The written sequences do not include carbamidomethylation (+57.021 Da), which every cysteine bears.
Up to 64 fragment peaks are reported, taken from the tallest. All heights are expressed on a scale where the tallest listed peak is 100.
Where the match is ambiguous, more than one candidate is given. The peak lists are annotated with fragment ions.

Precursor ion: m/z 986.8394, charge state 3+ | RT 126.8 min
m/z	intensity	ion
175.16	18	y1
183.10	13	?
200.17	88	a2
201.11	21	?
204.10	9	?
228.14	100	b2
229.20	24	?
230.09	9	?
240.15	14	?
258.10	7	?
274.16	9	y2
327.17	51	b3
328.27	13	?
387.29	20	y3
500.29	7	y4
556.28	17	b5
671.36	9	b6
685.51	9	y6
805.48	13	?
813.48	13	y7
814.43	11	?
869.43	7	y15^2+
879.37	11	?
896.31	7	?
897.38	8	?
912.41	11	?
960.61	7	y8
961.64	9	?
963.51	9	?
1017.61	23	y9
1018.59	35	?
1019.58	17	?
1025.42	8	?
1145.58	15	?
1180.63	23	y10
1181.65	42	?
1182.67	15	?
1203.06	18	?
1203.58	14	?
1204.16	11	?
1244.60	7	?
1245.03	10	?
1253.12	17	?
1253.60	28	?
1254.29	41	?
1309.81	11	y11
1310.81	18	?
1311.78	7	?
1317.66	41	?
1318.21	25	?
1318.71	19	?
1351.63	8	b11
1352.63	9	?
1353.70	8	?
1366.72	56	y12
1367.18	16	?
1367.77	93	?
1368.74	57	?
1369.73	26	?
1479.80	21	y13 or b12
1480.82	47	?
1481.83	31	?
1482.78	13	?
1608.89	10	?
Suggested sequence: NLVKTN[Deamidated]CDLYEKLGEYGFQNAILVR (80%)
Observed mass: 2957.496 Da

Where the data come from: The analysed material came from Mus musculus. Digestion of the proteins employed trypsin. Expect fragment mass errors of up to 0.5 m/z.